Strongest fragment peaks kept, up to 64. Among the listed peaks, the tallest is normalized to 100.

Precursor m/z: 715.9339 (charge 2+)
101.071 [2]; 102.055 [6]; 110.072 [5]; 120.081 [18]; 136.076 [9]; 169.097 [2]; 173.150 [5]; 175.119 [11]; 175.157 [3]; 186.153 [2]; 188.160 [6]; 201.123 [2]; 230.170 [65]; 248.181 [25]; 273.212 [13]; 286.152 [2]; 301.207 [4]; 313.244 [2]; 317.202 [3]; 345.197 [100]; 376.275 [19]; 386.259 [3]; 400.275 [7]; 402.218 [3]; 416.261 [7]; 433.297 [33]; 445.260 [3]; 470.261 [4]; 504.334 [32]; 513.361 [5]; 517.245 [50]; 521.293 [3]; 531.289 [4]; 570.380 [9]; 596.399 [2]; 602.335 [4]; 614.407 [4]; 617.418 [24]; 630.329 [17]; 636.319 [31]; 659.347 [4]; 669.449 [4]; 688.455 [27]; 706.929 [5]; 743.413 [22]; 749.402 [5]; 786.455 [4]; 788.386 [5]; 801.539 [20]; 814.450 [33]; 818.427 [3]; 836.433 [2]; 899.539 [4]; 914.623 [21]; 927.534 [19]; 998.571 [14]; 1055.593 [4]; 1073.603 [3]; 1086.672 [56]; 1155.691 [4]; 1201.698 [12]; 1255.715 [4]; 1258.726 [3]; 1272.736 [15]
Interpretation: [TMT6plex]-N[Deamidated]GDILALAGK[TMT6plex] [high]; or [TMT6plex]-N[Deamidated]GDILAIAGK[TMT6plex] [very low]
The I/L forms fit the peaks equally well.
PTMs: a TMT 6/10/11-plex tag on the N-terminus, deamidation on N1 and a TMT 6/10/11-plex tag on K10
Elemental formula: C58[13C]8H113N13[15N]2O19
Monoisotopic mass: 1429.8546 Da
Precursor error: -1.0 ppm
Share of listed intensity explained: 69%
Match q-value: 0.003
Measured neutral mass: 1429.853 Da
Order not shown by the fragments: none
Fragment assignments under the best match:
y1	376.275
y2	433.297
y3	504.334
y4	617.418
y5	688.455
y6	801.539
y7	914.623
y9	1086.672
b1	345.197
b2	402.218
b3	517.245
b4	630.329
b5	743.413
b6	814.450
b7	927.534
b8	998.571
b9	1055.593
a1	317.202
a4	602.335
a6	786.455
a7	899.539
p-H2O^2	706.929
tag ion	230.170

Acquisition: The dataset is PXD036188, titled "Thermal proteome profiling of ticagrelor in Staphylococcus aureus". The sample was obtained from Staphylococcus aureus. Experimental condition: tmt mix: ticagrelor doses and temperatures (2D thermal proteome profiling). The sample was digested using trypsin. The peptides were measured on Q Exactive.